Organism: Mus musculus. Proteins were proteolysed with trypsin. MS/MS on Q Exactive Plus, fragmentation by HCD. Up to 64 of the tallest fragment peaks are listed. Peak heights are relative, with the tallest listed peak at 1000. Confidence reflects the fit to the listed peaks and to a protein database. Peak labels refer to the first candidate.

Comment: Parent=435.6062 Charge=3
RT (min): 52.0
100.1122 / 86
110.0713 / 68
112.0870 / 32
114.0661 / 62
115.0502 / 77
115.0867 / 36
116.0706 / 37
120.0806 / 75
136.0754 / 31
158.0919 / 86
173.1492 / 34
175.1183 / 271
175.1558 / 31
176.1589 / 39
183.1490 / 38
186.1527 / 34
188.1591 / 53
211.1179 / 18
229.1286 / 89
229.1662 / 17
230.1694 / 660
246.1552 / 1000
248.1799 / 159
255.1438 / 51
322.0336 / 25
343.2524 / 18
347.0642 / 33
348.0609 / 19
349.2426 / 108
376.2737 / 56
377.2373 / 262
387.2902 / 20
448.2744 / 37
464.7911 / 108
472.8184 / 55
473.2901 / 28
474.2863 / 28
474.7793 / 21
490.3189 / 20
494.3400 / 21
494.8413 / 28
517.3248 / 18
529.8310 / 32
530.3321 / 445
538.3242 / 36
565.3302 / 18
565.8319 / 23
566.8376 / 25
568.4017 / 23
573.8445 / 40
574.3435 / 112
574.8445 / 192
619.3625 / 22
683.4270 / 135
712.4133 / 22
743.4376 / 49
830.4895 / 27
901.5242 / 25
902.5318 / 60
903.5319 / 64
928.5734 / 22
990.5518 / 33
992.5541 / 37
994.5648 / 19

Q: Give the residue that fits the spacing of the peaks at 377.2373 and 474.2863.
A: A residue mass of 97.0528, that of proline (P), matches the observed gap of 97.0490.

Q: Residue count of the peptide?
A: It contains 7 residues.

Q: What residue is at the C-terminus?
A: Arginine [R].

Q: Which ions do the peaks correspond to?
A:
ion	m/z
y1 +R	175.1183
y2 +A	246.1552
y6	928.5734
y6(2+)	464.7911
b1 +[TMT6plex]-F	377.2373
b2 +P	474.2863
b4(2+) +IK[TMT6plex]	472.8184
b5(2+) +D	530.3321
y1-NH3	158.0919
y2-NH3	229.1286
a1	349.2426
internal-K[TMT6plex]D	473.2901
internal-PIK[TMT6plex]	568.4017
internal-PIK[TMT6plex]D	683.4270
Imm-R-NH3	112.0870
Imm-F	120.0806
whole tag	230.1694

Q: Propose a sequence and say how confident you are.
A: [TMT6plex]-FPIK[TMT6plex]DAR 0.95

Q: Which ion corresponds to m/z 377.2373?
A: Peak at m/z 377.2373, assigned b1: the first residue (F), charge 1+.

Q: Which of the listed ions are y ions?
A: y1, y2 and y6.